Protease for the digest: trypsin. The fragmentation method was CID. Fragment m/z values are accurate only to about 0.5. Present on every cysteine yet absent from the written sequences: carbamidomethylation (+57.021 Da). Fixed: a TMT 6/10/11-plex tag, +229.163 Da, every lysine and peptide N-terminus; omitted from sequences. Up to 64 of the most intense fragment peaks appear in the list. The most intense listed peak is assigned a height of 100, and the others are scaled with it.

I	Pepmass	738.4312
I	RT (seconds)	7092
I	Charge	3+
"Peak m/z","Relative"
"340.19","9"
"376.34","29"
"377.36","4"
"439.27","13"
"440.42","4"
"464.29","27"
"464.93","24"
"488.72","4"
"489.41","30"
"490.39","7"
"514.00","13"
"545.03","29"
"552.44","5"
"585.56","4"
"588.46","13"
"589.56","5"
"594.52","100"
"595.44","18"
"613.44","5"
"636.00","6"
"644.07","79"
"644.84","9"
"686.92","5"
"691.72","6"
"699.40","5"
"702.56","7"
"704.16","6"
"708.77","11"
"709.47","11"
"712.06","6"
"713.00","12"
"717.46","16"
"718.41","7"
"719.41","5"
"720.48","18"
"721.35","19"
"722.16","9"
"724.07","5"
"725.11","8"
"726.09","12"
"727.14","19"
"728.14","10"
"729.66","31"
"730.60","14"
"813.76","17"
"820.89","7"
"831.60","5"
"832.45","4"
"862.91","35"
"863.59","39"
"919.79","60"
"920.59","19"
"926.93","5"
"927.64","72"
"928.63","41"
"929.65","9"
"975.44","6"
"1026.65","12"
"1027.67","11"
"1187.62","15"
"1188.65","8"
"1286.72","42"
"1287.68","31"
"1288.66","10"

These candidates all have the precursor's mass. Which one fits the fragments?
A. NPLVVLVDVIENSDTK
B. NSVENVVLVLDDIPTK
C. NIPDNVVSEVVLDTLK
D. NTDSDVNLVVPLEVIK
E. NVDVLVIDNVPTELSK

NTDSDVNLVVPLEVIK, option D. Ion matches (b and y): 2 for A, 2 for B, 2 for C, 12 for D and 2 for E.

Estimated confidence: 99%
Ions assigned:
* 594.52 = b9++
* 644.07 = b10++
* 927.64 = y6
* 919.79 = b15++
* 1286.72 = b10
* 928.63 = y6 M+1
* 862.91 = b14++
* 1287.68 = b10 M+1
* 489.41 = y2
* 376.34 = y1
* 545.03 = b8++
* 464.29 = y6++
* 813.76 = b13++
* 717.46 = y4
* 1187.62 = b9
* 588.46 = y3
* 514.00 = y7++
* 1026.65 = y7
* 1188.65 = b9 M+1
* 490.39 = y2 M+1
* 718.41 = y4 M+1
* 975.44 = b7
* 589.56 = y3 M+1
* 699.40 = y4-H2O
* 377.36 = y1 M+1
* 585.56 = b9-H2O++